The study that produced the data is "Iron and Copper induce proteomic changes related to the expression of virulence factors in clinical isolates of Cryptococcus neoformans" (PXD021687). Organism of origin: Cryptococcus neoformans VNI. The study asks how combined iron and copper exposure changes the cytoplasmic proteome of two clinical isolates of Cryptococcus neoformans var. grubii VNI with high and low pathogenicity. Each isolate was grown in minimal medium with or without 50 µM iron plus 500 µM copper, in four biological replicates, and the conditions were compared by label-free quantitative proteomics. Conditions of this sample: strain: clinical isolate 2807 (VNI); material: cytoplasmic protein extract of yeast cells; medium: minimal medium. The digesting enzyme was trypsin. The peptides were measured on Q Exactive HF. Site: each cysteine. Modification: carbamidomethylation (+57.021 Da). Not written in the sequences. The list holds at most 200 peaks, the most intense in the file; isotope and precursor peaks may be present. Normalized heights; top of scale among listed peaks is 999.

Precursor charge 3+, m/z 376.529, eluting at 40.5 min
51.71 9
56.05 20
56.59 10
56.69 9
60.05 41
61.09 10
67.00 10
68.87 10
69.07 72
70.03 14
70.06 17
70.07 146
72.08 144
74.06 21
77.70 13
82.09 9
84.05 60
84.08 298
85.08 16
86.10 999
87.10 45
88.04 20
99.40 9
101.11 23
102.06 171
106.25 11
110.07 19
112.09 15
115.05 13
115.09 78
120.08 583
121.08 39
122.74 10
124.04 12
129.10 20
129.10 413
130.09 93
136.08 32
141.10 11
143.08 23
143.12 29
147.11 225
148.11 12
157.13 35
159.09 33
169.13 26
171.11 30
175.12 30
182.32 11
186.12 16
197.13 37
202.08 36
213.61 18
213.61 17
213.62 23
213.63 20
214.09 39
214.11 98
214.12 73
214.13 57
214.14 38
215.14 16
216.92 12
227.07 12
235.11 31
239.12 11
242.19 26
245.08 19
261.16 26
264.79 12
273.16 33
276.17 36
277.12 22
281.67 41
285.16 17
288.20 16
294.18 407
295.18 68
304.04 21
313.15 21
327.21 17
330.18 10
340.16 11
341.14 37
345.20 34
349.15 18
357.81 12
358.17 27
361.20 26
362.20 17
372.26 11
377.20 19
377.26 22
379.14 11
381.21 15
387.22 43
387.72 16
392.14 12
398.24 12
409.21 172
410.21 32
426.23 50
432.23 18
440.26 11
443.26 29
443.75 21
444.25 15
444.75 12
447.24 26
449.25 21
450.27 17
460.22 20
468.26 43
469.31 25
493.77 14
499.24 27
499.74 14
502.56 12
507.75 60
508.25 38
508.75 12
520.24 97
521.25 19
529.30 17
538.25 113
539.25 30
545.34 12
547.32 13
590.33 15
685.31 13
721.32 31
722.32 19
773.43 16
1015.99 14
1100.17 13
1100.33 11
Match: IKSNFEDFK (99%)
Modifications: none
Formula: C52H78N12O16
Matched intensity: 65%
Cleavages seen: 7 of 8
From protein: Oxidoreductase (CNAG_03983, J9VH48)
Protein positions: 264-272
Measured neutral mass: 1126.565 Da
Marked peaks: imm(S) 60.05, y1++ 74.06, imm(E-H2O) 84.05, imm(K-NH3) 84.08, imm(K-NH3) 13C 85.08, imm(L/I) 86.10, imm(L/I) 13C 87.10, imm(D) 88.04, imm(K) 101.11, imm(E) 102.06, imm(F) 120.08, imm(F) 13C 121.08, y1-H2O 129.10, y1-NH3 130.09, y1 147.11, SN internal 202.08, b4-NH3++ 213.62, ED-H2O internal 227.07, b2 242.19, ED internal 245.08, y2-H2O 276.17, FE internal 277.12, y2 294.18, y2 13C 295.18, KSN internal 330.18, SNF internal 349.15, FED internal 392.14, y3 409.21, y3 13C 410.21, b4-NH3 426.23, b4 443.26, y8-NH3++ 499.24, y8-NH3++ 13C 499.74, y8++ 507.75, y8++ 13C 508.25, y8++ 13C2 508.75, y4-H2O 520.24, y4-H2O 13C 521.25, y4 538.25, y4 13C 539.25, b5 590.33, y5 685.31